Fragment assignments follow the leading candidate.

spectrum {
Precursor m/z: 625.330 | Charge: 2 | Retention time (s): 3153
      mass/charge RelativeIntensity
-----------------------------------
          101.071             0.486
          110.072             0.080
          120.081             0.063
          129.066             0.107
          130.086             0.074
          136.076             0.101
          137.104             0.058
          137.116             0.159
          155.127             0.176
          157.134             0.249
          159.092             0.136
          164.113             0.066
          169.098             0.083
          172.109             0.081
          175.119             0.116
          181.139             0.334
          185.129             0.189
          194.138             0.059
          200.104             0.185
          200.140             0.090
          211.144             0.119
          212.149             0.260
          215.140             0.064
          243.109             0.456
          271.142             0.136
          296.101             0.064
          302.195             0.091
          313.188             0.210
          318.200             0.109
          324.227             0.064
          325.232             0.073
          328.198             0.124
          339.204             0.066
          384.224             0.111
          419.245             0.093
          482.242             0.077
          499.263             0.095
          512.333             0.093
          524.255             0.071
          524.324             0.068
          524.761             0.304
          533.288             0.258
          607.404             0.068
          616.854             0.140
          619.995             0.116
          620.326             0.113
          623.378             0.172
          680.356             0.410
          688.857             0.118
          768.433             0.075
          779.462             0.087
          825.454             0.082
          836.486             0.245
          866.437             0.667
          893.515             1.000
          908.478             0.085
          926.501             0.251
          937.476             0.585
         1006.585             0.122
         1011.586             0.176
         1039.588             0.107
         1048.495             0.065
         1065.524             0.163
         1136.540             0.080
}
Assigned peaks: y1 +R[Label:13C(6)] at 181.139; y2 +H at 318.200; y3 +T at 419.245; y4 +N at 533.288; y5 +F at 680.356; y6 +W at 866.437; y7 +A at 937.476; y8 +Q at 1065.524; b2 +LA at 185.129; b3 +Q at 313.188; b4 +A at 384.224; y1-NH3 at 164.113; y8-NH3 at 1048.495; y8-NH3(2+) at 524.761; a2 at 157.134; int. AQA at 271.142; Imm-Q at 101.071; Imm-H at 110.072; Imm-F at 120.081; Imm-W at 159.092
Likeliest peptide: LAQAWFNTHR[Label:13C(6)] (99%)
Mods: a heavy SILAC label on R10; Chemical formula: C51[13C]6H82N18O14; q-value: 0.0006; Protein: PAT complex subunit CCDC47 (CCDC47, Q96A33); Residues: 163-172; Observed mass: 1248.645 Da; Stretches of unproven order: L1-A2

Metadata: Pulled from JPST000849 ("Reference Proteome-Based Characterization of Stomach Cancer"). The sample derives from Homo sapiens. Experimental condition: strain: SNU-1; material: cells; health: stomach cancer; fraction: fraction 7. The peptides come from proteins digested with trypsin. Setup: Q Exactive, HCD.